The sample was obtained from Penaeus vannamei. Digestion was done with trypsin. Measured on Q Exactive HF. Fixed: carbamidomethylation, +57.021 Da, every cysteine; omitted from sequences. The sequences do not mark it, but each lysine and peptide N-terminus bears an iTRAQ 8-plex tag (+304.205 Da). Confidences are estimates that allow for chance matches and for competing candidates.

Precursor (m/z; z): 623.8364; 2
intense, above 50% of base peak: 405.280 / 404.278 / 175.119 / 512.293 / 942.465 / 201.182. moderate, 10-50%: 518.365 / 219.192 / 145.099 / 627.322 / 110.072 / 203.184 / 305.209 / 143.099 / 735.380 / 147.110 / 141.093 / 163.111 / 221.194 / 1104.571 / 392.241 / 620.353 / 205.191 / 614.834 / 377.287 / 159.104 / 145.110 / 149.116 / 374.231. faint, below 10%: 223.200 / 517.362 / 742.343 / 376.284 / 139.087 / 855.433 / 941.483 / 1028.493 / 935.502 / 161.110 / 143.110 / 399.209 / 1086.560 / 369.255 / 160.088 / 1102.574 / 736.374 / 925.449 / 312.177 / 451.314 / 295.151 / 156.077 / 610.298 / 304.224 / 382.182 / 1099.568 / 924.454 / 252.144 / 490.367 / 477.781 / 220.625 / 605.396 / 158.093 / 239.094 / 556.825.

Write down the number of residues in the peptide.
Peptide length = 8 residues.

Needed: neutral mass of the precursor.
1245.658 Da, from (m/z − 1.00728) × 2.

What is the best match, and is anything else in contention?
SIDDLSHR
Probability correct: 99%
Not ruled out: -

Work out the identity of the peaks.
175.119 y1, 512.293 y4, 627.322 y5, 110.072 Imm-H, 735.380 b4, 392.241 b1, 620.353 b3, 614.834 parent-18^2+, 742.343 y6, 855.433 y7, 935.502 b6, 399.209 y3, 312.177 y2, 295.151 y2-17, 610.298 y5-17, 382.182 y3-17, 158.093 y1-17

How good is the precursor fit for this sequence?
Theoretical m/z = 623.8383, thus error = -3.0 ppm.

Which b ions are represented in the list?
b1, b3, b4 and b6.

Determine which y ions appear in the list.
y1, y2, y3, y4, y5, y6 and y7.